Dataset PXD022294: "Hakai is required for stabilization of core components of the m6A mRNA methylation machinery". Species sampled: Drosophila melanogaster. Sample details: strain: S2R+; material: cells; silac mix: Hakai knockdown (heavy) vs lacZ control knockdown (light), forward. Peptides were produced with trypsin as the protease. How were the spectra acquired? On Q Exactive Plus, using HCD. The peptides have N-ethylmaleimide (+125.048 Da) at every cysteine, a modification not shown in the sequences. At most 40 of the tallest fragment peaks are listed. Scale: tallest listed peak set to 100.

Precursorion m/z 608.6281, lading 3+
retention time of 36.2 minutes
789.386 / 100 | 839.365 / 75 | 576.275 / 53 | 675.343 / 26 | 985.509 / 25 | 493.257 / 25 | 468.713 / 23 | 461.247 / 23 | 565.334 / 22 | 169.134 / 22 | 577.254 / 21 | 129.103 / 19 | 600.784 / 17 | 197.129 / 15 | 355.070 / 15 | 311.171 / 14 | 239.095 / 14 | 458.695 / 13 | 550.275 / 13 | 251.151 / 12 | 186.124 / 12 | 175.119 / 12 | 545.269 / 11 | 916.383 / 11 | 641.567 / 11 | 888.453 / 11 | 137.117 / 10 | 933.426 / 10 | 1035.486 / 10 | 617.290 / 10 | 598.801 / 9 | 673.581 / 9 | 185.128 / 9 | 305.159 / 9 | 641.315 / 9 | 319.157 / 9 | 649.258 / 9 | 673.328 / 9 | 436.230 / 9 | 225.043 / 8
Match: HLANNSSDPVNVDSQAR, confident, 99%
Modified residues: none | Matched intensity: 65% | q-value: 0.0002 | From protein: Regulator of G-protein signaling loco (loco, Q9VCX1) | Residues: 883-899 | Species: Drosophila melanogaster
Fragment assignments: 169.134 [internal-PV-28] | 175.119 [y1] | 185.128 [internal-LA] | 197.129 [internal-PV] | 251.151 [b2] | 311.171 [internal-PVN] | 319.157 [b6(2+)] | 436.230 [b4] | 461.247 [y4] | 468.713 [b9(2+)] | 493.257 [y9(2+)] | 550.275 [b5] | 576.275 [y5] | 675.343 [y6] | 789.386 [y7] | 839.365 [b8] | 888.453 [y8] | 985.509 [y9] | 1035.486 [b10]